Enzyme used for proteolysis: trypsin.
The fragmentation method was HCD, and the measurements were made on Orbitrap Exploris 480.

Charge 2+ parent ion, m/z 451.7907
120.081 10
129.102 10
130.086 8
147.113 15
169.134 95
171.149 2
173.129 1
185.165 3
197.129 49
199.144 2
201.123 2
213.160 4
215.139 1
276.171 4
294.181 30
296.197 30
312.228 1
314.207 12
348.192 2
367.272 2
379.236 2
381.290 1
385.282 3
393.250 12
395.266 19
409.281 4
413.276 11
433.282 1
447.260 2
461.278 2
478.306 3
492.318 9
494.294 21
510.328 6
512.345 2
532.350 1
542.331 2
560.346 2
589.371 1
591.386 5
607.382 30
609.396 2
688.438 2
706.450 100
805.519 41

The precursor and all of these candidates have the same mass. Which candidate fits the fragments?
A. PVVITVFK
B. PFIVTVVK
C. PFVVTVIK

It is A, PVVITVFK. Totals of matched b and y ions: 12 for A, 2 for B and 2 for C.

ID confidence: 99%
Fragment matches: F immonium 120.081; y1-H2O 129.102; y1-NH3 130.086; y1 147.113; a2 169.134; VV-CO internal 171.149; TV-CO internal 173.129; VI-CO internal 185.165; b2 197.129; VV internal 199.144; TV internal 201.123; VI internal 213.160; IT internal 215.139; y2-H2O 276.171; y2 294.181; b3 296.197; VVI internal 312.228; VIT internal 314.207; TVF internal 348.192; y3 393.250; b4 409.281; VVIT internal 413.276; ITVF internal 461.278; b5-H2O 492.318; y4 494.294; b5 510.328; y5-H2O 589.371; b6-H2O 591.386; y5 607.382; b6 609.396; y6-H2O 688.438; y6 706.450; y7 805.519